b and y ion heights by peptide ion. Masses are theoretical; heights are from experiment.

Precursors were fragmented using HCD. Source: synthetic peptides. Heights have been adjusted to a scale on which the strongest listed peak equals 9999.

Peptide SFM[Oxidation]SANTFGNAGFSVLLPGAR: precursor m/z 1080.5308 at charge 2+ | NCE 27
175.119 408 y1
303.178 216 y3
382.143 394 b3
400.230 9999 y4
513.314 2416 y5
540.212 333 b5
626.398 1103 y6
725.467 452 y7
755.303 307 b7
812.499 886 y8
959.567 379 y9
1016.589 1960 y10
1087.626 959 y11
1144.473 563 b11
1201.669 646 y12
1258.690 2484 y13
1405.759 1128 y14
1506.806 707 y15
1620.849 1237 y16
1691.886 230 y17
1760.831 222 b17
1778.918 385 y18

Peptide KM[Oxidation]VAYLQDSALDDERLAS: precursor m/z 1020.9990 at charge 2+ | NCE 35
276.138 1961 b2
375.206 1046 b3
446.272 1771 y4
575.315 9999 y5
609.307 874 b5
690.342 4248 y6
722.391 594 b6
805.369 1299 y7
850.449 191 b7
883.434 162 y16++
918.453 1145 y8
965.476 211 b8
989.490 2281 y9
1076.522 5190 y10
1191.549 2556 y11
1319.607 2174 y12
1432.691 1649 y13
1595.755 339 y14

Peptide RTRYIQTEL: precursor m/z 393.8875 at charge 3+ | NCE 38
132.102 9999 y1
207.632 5624 b3++
258.156 409 b2
289.164 4882 b4++
345.706 5839 b5++
409.735 4345 b6++
414.257 851 b3
460.259 682 b7++
524.780 546 b8++
577.320 567 b4
690.405 1245 b5
818.463 431 b6
919.511 264 b7

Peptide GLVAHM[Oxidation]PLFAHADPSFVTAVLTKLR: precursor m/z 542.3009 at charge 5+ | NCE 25
171.113 6982 b2
175.119 773 y1
270.181 1478 b3
315.719 1007 y5++
365.253 1297 y6++
400.771 1642 y7++
416.298 763 y3
418.228 886 b8++
451.295 9999 y8++
459.564 873 b13+++
500.829 6069 y9++
517.346 3928 y4
574.364 1659 y10++
625.016 2898 y17+++
630.430 5571 y5
636.654 942 b18+++
666.406 3559 y12++
688.843 2217 b13++
695.061 5165 y19+++
723.919 1227 y13++
729.498 1649 y6
744.073 1728 y20+++
759.438 2025 y14++
780.885 2502 b15++
800.535 1097 y7
854.419 2086 b16++
901.583 1877 y8
954.477 1210 b18++

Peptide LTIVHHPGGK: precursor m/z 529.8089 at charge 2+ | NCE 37
147.113 573 y1
204.134 1052 y2
215.139 4533 b2
261.156 1736 y3
316.667 2281 y6++
328.223 375 b3
358.208 9999 y4
366.201 1637 y7++
422.743 1248 y8++
427.292 194 b4
473.267 1560 y9++
495.267 4218 y5
564.350 640 b5
632.326 4294 y6
701.409 490 b6
731.395 3938 y7
844.479 2407 y8
945.526 1039 y9

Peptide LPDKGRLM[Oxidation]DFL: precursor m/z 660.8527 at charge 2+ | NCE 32
132.102 859 y1
211.144 801 b2
279.170 741 y2
326.171 884 b3
454.266 421 b4
498.271 1108 y8++
521.771 2174 b9++
555.784 685 y9++
595.305 1874 b10++
604.311 9999 y10++
867.439 1810 y7
995.534 1572 y8
1110.561 1986 y9
1207.614 1126 y10

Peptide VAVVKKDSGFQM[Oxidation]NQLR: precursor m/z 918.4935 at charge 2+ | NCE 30
171.113 2636 b2
175.119 1125 y1
270.181 9999 b3
288.203 341 y2
369.250 3000 b4
416.262 450 y3
497.345 414 b5
530.305 692 y4
625.440 1587 b6
670.325 1006 y11++
677.340 552 y5
734.372 4309 y12++
740.466 2075 b7
774.896 239 b14++
783.906 3447 y13++
805.398 673 y6
827.499 846 b8
833.441 1717 y14++
868.959 848 y15++
884.520 350 b9
952.467 527 y7
1009.488 1290 y8
1031.588 412 b10
1096.520 2802 y9
1159.647 366 b11
1211.547 4582 y10
1339.642 4314 y11
1420.725 90 b13
1467.737 1765 y12
1566.806 414 y13
1661.868 224 b15

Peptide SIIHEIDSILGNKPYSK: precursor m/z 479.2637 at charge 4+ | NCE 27
147.113 1243 y1
201.123 2092 b2
234.145 785 y2
290.658 264 b5++
302.840 532 y8+++
368.703 596 y6++
397.208 4494 y3
397.214 4494 y7++
404.714 817 b7++
448.230 356 b8++
451.266 440 b4
453.756 9999 y8++
494.261 2917 y4
510.298 834 y9++
534.282 7441 y14+++
553.814 2130 y10++
571.977 4729 y15+++
580.309 1409 b5
611.327 2180 y11++
622.356 442 y5
667.869 1025 y12++
693.393 382 b6
732.391 3047 y13++
736.399 595 y6
793.420 4582 y7
800.920 2012 y14++
808.420 682 b7
895.452 2817 b8
906.504 2010 y8
1008.536 555 b9

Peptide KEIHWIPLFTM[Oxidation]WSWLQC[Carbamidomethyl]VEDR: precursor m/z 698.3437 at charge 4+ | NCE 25
175.119 542 y1
259.632 227 y4++
290.146 1495 y2
339.647 818 y5++
347.687 1187 b5++
403.677 1691 y6++
404.229 2944 b6++
419.188 2510 y3
452.756 669 b7++
460.219 1689 y7++
508.288 449 b4
509.298 1057 b8++
518.257 2837 y4
533.611 577 b12+++
553.258 1599 y8++
562.622 454 b13+++
582.832 906 b9++
624.648 542 b14+++
633.356 746 b10++
662.343 472 b15+++
678.288 7797 y5
689.814 729 y10++
694.367 1811 b5
706.873 4721 b11++
799.913 2137 b12++
806.346 9999 y6
807.451 2237 b6
834.410 2406 b19+++
843.429 5146 b13++
919.430 5253 y7
936.469 3486 b14++
992.458 1649 y15++
1057.040 862 b16++
1105.510 3447 y8
1164.656 366 b9
1192.542 1106 y9
1378.621 469 y10

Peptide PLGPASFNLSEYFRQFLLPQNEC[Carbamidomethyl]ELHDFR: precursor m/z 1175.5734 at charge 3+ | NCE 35
175.119 939 y1
211.144 1822 b2
268.166 2189 b3
322.187 9999 y2
365.218 191 b4
436.255 675 b5
437.214 646 y3
523.287 395 b6
574.273 800 y4
610.262 111 y9++
674.291 101 y10++
687.357 1117 y5
722.817 1660 y11++
779.359 312 y12++
784.399 238 b8
816.400 271 y6
897.483 149 b9
927.962 238 b16++
976.431 679 y7
984.504 208 b17++
984.515 208 b10
1041.046 88 b18++
1051.516 146 y16++
1105.473 356 y8
1125.050 158 y17++
1206.581 389 y18++
1219.516 556 y9
1271.103 234 y19++
1314.619 768 y20++
1347.575 167 y10
1419.681 133 b24++
1428.182 574 y22++
1444.627 3100 y11
1501.716 304 y23++
1545.232 479 y24++
1557.711 392 y12
1580.751 177 y25++
1629.277 289 y26++
1657.788 335 y27++
1670.796 105 y13